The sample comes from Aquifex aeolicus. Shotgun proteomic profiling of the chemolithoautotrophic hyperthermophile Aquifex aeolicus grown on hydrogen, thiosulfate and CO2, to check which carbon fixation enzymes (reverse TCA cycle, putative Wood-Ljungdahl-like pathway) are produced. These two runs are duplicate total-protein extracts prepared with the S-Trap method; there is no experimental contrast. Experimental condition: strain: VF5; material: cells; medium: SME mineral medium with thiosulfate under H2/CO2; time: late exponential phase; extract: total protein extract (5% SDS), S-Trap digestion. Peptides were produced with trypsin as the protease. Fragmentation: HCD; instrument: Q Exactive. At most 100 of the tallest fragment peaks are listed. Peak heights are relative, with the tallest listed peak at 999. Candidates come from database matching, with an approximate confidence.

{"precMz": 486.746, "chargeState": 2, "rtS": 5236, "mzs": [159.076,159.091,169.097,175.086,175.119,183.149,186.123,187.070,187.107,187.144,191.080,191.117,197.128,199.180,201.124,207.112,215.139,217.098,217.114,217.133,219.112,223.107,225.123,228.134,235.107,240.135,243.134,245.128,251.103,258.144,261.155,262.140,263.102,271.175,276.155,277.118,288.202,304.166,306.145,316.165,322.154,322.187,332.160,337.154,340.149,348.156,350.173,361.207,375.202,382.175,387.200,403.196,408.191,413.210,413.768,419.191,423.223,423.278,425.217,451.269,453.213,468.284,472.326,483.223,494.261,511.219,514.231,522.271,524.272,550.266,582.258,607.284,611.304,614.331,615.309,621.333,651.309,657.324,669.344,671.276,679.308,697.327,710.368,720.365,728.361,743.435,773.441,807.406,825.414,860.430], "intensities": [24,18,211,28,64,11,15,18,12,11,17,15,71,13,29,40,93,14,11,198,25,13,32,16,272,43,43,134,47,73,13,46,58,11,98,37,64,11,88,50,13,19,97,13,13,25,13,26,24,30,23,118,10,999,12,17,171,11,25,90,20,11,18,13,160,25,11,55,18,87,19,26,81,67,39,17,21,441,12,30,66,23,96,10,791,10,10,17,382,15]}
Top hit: FPAYAFEK - 0.99
PTMs: none
Theoretical neutral mass: 971.4753 Da
Matched intensity: 74%
Bond coverage: 6 of 7
Measured neutral mass: 971.477 Da
Residues whose order the peaks leave open: E7-K8
Identified fragments: 276.155 (y2), 423.223 (y3), 494.261 (y4), 657.324 (y5), 728.361 (y6), 825.414 (y7), 413.210 (y7(2+)), 245.128 (b2), 316.165 (b3), 550.266 (b5), 258.144 (y2-H2O), 807.406 (y7-H2O), 217.133 (a2), 522.271 (a5), 169.097 (internal PA), 191.117 (internal AF-CO), 207.112 (internal AY-CO), 219.112 (internal AF), 235.107 (internal AY), 277.118 (internal FE), 306.145 (internal AYA), 332.160 (internal PAY), 348.156 (internal AFE), 382.175 (internal YAF), 403.196 (internal PAYA), 453.213 (internal AYAF), 511.219 (internal YAFE), 679.308 (internal PAYAFE)